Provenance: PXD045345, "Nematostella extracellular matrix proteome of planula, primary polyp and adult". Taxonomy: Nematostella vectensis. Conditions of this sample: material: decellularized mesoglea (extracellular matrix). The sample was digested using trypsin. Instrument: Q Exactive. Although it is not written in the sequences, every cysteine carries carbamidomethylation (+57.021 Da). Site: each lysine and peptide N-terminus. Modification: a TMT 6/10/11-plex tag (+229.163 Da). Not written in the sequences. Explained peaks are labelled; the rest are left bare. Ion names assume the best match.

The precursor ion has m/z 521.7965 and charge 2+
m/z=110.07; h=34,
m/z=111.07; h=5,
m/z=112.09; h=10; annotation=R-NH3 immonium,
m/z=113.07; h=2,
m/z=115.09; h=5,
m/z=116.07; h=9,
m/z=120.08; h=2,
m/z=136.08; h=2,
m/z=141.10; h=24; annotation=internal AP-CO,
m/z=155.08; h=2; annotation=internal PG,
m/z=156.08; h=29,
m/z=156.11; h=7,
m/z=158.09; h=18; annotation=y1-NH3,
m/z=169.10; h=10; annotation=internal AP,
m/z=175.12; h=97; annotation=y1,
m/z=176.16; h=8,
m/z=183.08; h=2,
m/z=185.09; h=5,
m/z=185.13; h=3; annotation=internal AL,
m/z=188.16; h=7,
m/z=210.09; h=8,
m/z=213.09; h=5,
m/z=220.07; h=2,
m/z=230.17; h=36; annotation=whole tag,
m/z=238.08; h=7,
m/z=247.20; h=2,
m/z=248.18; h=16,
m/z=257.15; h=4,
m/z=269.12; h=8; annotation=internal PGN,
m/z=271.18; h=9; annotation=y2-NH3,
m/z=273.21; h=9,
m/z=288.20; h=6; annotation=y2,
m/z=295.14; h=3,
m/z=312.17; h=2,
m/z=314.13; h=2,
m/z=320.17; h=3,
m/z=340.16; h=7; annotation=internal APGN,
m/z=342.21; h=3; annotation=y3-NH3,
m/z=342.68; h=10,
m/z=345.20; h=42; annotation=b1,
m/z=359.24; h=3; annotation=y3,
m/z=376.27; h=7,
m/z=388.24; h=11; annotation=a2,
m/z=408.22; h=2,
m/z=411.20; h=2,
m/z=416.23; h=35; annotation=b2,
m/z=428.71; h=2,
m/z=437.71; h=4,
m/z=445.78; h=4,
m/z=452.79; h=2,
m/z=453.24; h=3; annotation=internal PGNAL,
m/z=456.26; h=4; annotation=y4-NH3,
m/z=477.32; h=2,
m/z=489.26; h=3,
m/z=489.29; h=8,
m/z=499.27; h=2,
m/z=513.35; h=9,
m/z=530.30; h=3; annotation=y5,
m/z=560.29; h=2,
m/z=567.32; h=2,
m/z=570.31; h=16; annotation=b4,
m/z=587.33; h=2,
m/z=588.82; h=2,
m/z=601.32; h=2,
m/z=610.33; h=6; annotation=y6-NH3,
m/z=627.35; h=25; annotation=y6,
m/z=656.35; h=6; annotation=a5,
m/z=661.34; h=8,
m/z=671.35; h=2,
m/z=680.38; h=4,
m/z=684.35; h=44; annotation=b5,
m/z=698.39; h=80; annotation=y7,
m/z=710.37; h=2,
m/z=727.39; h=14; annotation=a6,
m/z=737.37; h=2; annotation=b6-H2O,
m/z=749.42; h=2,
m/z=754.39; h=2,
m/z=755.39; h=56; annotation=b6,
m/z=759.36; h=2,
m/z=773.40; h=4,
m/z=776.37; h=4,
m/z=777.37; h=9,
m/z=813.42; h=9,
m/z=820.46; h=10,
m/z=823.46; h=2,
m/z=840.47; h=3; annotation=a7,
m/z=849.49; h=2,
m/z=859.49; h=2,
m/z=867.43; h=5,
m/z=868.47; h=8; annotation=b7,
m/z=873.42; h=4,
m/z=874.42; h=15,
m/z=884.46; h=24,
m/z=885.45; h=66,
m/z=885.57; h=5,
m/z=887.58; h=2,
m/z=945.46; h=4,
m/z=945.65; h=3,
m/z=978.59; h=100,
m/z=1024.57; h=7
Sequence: DAPGNALR [0.99]
Formula: C41[13C]4H76N13[15N]O14 | Calculated mass: 1041.5770 Da | Mass error: +1.4 ppm | Matched intensity: 52% | Backbone bonds with an ion: 7 of 7 | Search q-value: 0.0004 | Source protein: Ubiquitin carboxyl-terminal hydrolase 7 (NEMVEDRAFT_v1g172482, A7SNG8) | Residues: 827-834 | Stretches of unproven order: none